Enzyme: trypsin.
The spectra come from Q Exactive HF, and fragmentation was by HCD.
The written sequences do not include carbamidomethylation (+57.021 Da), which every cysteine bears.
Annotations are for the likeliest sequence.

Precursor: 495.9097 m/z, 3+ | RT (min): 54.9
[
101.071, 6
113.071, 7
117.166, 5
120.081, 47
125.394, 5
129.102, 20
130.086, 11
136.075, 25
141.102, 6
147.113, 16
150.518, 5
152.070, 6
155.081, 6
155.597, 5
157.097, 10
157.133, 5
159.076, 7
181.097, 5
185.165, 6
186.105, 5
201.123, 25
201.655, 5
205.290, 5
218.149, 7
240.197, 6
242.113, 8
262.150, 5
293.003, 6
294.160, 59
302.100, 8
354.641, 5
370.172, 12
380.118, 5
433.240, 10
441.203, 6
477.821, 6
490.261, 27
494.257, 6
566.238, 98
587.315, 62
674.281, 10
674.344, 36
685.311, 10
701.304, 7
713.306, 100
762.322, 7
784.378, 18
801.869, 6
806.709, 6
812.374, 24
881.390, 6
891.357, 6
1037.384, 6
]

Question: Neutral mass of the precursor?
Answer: First m/z − 1.00728, then × 3: 1484.707 Da.

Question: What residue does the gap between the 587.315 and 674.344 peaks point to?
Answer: A gap of 87.029 fits serine (S), residue mass 87.032.

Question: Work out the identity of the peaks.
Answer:
ion	m/z
y1+ +K	147.11
y2+ +A	218.15
y4+ +SQ	433.24
y5+ +G	490.26
y6+ +P	587.32
y6++	294.16
y7+ +S	674.34
b4+	566.24
b5+ +F	713.31
b6+ +V	812.37
y1-H2O+	129.10
y1-NH3+	130.09
y2-NH3+	201.12
b7-H2O+	881.39
b7-H2O++	441.20
a5+	685.31
a6+	784.38
int(PG)	155.08
int(SPG)	242.11
int(PGSQ)	370.17
imm Q	101.07
imm F	120.08
imm Y	136.08

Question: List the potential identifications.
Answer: RYMDFVSPGSQAK
Estimated probability: 0.99

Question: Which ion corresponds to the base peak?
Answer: The ion b5+ gives the peak at m/z 713.306; it corresponds to the first 5 residues (RYMDF), charge 1+.

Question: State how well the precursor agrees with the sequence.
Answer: Calc. m/z 495.9100, error -0.6 ppm.